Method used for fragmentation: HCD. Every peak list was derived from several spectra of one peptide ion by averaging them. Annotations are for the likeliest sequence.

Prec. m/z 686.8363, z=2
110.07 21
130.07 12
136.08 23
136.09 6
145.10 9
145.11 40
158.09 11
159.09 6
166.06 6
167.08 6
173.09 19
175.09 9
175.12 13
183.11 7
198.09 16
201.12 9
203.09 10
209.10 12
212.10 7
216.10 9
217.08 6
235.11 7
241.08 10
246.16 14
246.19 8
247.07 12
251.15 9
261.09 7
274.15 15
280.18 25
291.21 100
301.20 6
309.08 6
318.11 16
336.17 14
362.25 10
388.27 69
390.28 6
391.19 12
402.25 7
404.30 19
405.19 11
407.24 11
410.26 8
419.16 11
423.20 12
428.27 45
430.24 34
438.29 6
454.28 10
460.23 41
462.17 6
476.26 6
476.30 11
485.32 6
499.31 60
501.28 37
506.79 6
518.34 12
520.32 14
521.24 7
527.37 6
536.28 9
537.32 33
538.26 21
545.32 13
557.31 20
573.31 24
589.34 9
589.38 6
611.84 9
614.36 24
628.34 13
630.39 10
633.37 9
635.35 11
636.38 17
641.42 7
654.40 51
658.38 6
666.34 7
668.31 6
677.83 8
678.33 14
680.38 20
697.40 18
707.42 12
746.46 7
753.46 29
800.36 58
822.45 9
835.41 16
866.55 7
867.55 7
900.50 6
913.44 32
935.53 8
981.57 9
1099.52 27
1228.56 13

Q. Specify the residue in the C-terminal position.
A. Residue: arginine (R).

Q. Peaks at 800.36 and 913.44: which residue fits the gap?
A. Gap of 113.08 observed, consistent with residue mass 113.08 for leucine or isoleucine (L/I).

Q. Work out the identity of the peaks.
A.
175.12 y1
391.19 y3
538.26 y4
800.36 y6
913.44 y7
1099.52 y8
274.15 b1
460.23 b2
573.31 b3
835.41 b5
158.09 y1-NH3
521.24 y4-NH3
668.31 y5-NH3
246.16 a1
545.32 a3
677.83 precursor-H2O^2
159.09 immonium W
145.11 whole tag

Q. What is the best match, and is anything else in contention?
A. {"[iTRAQ4plex]-EWIDFFSER": 0.99}

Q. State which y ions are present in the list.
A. y1, y3, y4, y6, y7 and y8.

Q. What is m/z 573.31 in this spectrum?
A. The m/z 573.31 peak is b3, meaning the first 3 residues (EWI), charge 1+.